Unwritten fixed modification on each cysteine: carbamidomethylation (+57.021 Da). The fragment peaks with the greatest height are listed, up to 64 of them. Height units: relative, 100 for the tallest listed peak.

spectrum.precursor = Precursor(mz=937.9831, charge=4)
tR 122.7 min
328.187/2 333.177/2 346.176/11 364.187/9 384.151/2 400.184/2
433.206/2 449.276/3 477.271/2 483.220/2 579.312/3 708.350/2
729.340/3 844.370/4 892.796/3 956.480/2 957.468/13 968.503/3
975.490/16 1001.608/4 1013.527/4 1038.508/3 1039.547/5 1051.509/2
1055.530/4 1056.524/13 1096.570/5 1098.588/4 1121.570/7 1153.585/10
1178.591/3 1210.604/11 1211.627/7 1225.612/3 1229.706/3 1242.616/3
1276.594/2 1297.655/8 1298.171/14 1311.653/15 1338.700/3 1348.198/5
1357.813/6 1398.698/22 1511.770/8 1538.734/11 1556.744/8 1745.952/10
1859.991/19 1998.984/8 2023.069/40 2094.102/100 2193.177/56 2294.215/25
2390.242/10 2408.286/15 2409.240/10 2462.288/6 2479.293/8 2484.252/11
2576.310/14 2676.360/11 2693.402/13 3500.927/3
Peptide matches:
1. VANDQ(deam)SIDLVVDANTVAYNSSDVKDITADVLKQVK, moderate
2. VAN(deam)DQSIDLVVDANTVAYNSSDVKDITADVLKQVK, very weak
The doubt is over which residue is modified.
Peaks accounted for under the best match: 328.19 [int. DLV], 400.18 [b(4)], 729.34 [b(7)], 844.37 [b(8)], 957.47 [b(9)], 1001.61 [y(9)], 1038.51 [b(10)-H2O], 1056.52 [b(10)], 1229.71 [y(11)], 1297.66 [y(24)^2+], 1338.70 [y(25)-NH3^2+], 1357.81 [y(12)], 1538.73 [b(15)-H2O], 1556.74 [b(15)], 1745.95 [y(16)], 1859.99 [y(17)], 2023.07 [y(18)], 2094.10 [y(19)], 2193.18 [y(20)], 2294.22 [y(21)], 2390.24 [y(22)-H2O], 2408.29 [y(22)], 2462.29 [y(23)-NH3], 2479.29 [y(23)], 2576.31 [y(24)-H2O], 2676.36 [y(25)-NH3], 2693.40 [y(25)]

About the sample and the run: The sample analysed here came from Salmonella enterica subsp. enterica serovar Typhimurium str. 14028S. The sample: strain: 14028s (NCTC 12023); genotype: wild type; material: whole cell lysate; treatment: growth temperature 20 °C; medium: LB medium. Protease used: trypsin. Source instrument: Q Exactive.